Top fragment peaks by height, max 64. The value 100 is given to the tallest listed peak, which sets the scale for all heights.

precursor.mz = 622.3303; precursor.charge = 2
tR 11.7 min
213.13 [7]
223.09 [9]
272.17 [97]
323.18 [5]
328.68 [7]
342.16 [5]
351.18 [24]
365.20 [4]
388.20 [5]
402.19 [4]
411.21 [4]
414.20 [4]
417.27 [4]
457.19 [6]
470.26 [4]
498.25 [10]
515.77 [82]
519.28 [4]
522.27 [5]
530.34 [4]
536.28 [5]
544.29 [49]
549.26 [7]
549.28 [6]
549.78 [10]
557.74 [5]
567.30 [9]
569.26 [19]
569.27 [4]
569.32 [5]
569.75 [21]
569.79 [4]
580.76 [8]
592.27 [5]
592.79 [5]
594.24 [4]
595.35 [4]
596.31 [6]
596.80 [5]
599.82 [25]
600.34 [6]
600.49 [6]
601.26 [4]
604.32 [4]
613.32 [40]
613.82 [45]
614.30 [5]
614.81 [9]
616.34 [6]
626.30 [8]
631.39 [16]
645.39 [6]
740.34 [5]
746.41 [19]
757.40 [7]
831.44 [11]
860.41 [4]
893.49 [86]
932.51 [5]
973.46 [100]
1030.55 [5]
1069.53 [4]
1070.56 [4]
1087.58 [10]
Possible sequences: {"(cam)-VGHFDTLNKR": "60%"}
Ion assignments: 323.18 (a3); 351.18 (b3); 365.20 (y6-NH3++); 414.20 (b7++); 498.25 (b4); 515.77 (y8++); 530.34 (y4); 544.29 (y9++); 613.32 (precursor-H2O++); 613.82 (precursor-NH3++); 631.39 (y5); 746.41 (y6); 893.49 (y7); 1030.55 (y8); 1069.53 (b9); 1087.58 (y9)

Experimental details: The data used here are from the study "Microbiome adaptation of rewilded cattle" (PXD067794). Sample origin: Bos taurus. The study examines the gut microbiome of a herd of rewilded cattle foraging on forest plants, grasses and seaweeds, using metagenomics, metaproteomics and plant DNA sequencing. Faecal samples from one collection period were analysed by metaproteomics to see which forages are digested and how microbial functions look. Experimental condition: material: feces; setting: rewilded free-ranging herd, forest and coastal foraging; extract: microbial cell protein, in-gel tryptic digest. Proteins were digested with trypsin. The experiment used timsTOF Pro as its mass spectrometer.